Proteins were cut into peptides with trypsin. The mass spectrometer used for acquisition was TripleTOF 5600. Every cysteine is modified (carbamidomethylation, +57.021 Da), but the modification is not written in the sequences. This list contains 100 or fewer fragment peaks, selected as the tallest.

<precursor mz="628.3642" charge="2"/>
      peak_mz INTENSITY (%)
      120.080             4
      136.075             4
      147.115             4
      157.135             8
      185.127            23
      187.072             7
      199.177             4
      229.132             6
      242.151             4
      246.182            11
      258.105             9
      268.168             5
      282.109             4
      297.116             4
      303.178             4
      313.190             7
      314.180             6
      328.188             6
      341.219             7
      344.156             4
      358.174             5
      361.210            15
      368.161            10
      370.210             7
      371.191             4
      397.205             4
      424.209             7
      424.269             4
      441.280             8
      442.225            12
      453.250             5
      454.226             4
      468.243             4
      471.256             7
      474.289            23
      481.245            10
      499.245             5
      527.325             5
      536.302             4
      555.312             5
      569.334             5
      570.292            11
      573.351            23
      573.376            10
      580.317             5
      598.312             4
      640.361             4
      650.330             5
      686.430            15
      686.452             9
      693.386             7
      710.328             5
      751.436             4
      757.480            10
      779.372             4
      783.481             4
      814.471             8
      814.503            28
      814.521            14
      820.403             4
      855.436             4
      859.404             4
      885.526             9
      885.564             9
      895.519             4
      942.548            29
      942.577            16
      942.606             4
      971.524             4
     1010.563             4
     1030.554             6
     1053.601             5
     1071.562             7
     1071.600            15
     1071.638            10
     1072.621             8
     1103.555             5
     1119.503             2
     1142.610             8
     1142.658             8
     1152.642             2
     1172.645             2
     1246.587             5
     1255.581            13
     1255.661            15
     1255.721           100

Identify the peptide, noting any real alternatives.
LAEGAGALVLDVK (prob. 99%)

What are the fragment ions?
precursor at 1255.721, y10 at 942.548, y8 at 814.503, b2 at 185.127, y4 at 474.289, y5 at 573.351, y3 at 361.210, y11 at 1071.600, b5 at 442.225, b7 at 570.292, y2 at 246.182, y7 at 757.480, b6-18 at 481.245, y6 at 686.452, y9 at 885.526, internal AEG at 258.105, y11 iso1 at 1072.621, a2 at 157.135, y12 at 1142.658, b5-18 at 424.209, internal AGAL at 313.190, internal GALV at 341.219, a6 at 471.256, b3 at 314.180, internal VLD at 328.188, y11-18 at 1053.601, b6 at 499.245, y1 at 147.115, internal GAL at 242.151, y11^2 at 536.302, b4 at 371.191, b10 at 895.519, b11 at 1010.563